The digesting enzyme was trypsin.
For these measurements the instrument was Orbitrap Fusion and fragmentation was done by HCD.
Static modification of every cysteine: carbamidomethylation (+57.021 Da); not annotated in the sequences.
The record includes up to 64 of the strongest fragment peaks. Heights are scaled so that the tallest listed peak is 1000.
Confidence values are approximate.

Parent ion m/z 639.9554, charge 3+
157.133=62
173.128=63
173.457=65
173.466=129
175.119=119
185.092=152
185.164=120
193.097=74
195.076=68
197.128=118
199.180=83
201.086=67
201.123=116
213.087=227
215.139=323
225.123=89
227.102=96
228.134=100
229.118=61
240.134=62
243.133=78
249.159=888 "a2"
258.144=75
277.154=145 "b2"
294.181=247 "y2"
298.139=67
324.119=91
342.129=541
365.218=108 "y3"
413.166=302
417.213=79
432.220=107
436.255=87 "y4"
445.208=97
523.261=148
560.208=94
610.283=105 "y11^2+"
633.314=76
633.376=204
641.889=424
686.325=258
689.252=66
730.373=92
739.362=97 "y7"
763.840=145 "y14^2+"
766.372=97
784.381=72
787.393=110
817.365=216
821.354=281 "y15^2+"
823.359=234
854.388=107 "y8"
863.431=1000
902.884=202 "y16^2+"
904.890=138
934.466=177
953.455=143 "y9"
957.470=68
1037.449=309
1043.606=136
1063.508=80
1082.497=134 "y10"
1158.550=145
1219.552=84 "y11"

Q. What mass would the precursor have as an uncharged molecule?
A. The m/z less the proton mass (1.00728), all multiplied by 3, is 1916.844 Da.

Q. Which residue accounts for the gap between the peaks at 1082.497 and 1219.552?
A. The gap amounts to 137.055; the matching residue is histidine (H) at residue mass 137.059.

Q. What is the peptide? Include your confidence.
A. LYDGSYHEVDSSEAAFK
Conf.: 99%

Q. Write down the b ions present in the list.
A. b2.

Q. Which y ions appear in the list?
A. y2, y3, y4, y7, y8, y9, y10, y11, y14, y15 and y16.